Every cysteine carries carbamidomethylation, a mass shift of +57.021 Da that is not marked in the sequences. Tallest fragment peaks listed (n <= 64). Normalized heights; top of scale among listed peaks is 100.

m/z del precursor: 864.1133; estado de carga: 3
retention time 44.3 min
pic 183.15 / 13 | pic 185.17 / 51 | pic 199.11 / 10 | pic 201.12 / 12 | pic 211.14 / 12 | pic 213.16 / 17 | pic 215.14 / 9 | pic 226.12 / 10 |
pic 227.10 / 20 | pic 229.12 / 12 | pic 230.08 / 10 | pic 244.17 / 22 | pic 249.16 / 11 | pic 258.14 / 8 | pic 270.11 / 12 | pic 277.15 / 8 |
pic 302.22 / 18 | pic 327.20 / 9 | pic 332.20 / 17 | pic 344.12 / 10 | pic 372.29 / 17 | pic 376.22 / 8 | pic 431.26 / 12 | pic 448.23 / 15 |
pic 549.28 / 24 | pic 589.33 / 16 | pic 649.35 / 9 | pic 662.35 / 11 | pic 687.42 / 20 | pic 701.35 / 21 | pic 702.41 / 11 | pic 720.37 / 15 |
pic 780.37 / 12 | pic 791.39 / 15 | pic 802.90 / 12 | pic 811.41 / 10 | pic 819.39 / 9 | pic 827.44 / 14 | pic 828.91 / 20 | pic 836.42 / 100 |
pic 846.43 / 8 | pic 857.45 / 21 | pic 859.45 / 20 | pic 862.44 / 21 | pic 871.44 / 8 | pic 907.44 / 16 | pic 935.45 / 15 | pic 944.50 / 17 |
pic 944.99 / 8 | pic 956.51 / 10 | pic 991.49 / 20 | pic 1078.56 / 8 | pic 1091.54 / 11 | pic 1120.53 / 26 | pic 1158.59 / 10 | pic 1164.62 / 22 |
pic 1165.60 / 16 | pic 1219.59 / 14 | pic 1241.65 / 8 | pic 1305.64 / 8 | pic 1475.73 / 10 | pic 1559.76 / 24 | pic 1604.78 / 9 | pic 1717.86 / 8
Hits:
* LYVAAAIIESPGGEVEEAELTSWR - 90%
Chemical formula: C116H180N28O39 | Error: +8.4 ppm | Source protein: Complement C4-A isoform X1 (C4A, A0A8M1H0V4) | Observed mass: 2589.318 Da | Order taken from the database: L1-Y2, I8-S10, P11-E14, S22-R24
Matched peaks: 249.16 = a2, 277.15 = b2, 327.20 = AAAI internal, 376.22 = b3, 448.23 = y3, 549.28 = y4, 589.33 = b6, 662.35 = y5, 702.41 = b7, 780.37 = y14++, 791.39 = y6, 862.44 = y7, 991.49 = y8, 1120.53 = y9, 1219.59 = y10, 1559.76 = y14

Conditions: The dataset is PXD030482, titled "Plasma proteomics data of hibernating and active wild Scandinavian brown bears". Taxon: Ursus arctos arctos. Plasma proteomics of wild subadult Scandinavian brown bears sampled during hibernation (winter) and in the active state (summer). Paired winter and summer samples from the same bears allow identification of proteins linked to hibernation physiology. Digest: trypsin. Mass spectrometer: Q Exactive HF. Fragmentation method: HCD.